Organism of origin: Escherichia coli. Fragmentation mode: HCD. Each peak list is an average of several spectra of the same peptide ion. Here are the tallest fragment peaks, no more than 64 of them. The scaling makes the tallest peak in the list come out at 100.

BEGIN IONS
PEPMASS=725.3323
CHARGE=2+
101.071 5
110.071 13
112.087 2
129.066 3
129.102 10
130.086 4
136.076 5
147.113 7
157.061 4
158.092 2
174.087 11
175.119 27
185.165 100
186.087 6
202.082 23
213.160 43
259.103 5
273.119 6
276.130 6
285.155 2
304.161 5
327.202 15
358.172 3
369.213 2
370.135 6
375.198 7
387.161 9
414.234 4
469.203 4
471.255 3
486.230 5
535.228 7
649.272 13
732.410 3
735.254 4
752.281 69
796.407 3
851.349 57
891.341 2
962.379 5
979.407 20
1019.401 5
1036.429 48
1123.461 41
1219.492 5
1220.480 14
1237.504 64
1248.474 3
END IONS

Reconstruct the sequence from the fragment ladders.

Precursor: m/z 725.3323; charge: 2+; neutral mass: 1448.650 Da.

y-ion series, C-terminus onward, starting at 19.018 (water plus a proton):
y1 175.119: +156.101 = R
y2 304.161: +129.042 = E
y3 375.198: +71.037 = A
y ion 535.228: +160.030 = tentatively C + G, order unknown
y ion 649.272: +114.044 = N
y ion 752.281: +103.009 = C
y ion 851.349: +99.068 = V
y ion 979.407: +128.058 = Q
y ion 1036.429: +57.022 = G
y ion 1123.461: +87.032 = S
y ion 1237.504: +114.043 = N
What is left from the last y ion to MH+: 212.15 = tentatively L/I + V, order unknown

b-ion series, N-terminus onward, starting at 1.007 (a proton):
b2 213.160: +212.153 = tentatively L/I + V, order unknown
b3 327.202: +114.042 = N
b4 414.234: +87.032 = S
b5 471.255: +57.021 = G

These steps get as far as [gap 212.153]NSGQVCN[gap 160.030]AER, leaving the gaps open.

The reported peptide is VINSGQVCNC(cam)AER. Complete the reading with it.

VI accounts for the 212.153 gap (calc. 212.152).
C(cam) accounts for the 160.030 gap (calc. 160.031).
The peptide's calculated mass is 1448.650 Da.

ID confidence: 0.99
Fragment annotation:
ion	m/z
y1 +R	175.119
y2 +E	304.161
y3 +A	375.198
y4 +C(cam)	535.228
y5 +N	649.272
y6 +C	752.281
y7 +V	851.349
y8 +Q	979.407
y9 +G	1036.429
y10 +S	1123.461
y11 +N	1237.504
b2 +VI	213.160
b3 +N	327.202
b4 +S	414.234
b5 +G	471.255
y1-NH3	158.092
y3-NH3	358.172
y6-NH3	735.254
y8-NH3	962.379
y9-NH3	1019.401
y11-H2O	1219.492
y11-NH3	1220.480
a2	185.165
int NS-CO	174.087
int GQ	186.087
int NS	202.082
int NSG	259.103
int SGQ	273.119
int GQV	285.155
int NSGQ	387.161
immonium Q	101.071
immonium R-NH3	112.087